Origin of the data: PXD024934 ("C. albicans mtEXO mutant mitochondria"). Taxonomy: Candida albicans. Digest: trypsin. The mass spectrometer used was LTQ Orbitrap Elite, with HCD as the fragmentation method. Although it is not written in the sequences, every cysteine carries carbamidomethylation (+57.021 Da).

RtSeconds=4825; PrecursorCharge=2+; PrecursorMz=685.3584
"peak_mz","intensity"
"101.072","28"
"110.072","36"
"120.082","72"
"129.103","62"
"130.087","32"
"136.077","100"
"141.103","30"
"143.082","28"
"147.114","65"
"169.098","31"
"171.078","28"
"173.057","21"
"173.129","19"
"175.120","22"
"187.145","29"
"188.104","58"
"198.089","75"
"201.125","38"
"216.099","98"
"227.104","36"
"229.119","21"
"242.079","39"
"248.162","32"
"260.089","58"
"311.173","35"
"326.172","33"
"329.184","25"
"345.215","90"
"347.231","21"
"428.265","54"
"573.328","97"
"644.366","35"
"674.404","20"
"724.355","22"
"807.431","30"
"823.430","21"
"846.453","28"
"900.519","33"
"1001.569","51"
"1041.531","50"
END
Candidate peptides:
1) NTISFYAPEVTK [99%]
Modified residues: none
Molecular formula: C63H96N14O20
Monoisotopic mass: 1368.6925 Da
Intensity explained: 64%
Cleavages seen: 8 of 11
Protein match: Eukaryotic translation initiation factor 3 subunit B (PRT1, Q5AGV4)
Position in protein: 488-499
Protein's organism: Candida albicans
Residues the ladder does not order: N1-T2, S4-F5, P8-E9
Fragment assignments:
147.114 → y1
248.162 → y2
347.231 → y3
573.328 → y5
644.366 → y6
807.431 → y7
1041.531 → y9
216.099 → b2
329.184 → b3
129.103 → y1-H2O
130.087 → y1-NH3
198.089 → b2-H2O
311.173 → b3-H2O
188.104 → a2
141.103 → internal AP-CO
169.098 → internal AP
173.129 → internal IS-CO
201.125 → internal IS
227.104 → internal PE
229.119 → internal EV
326.172 → internal PEV
120.082 → imm F
136.077 → imm Y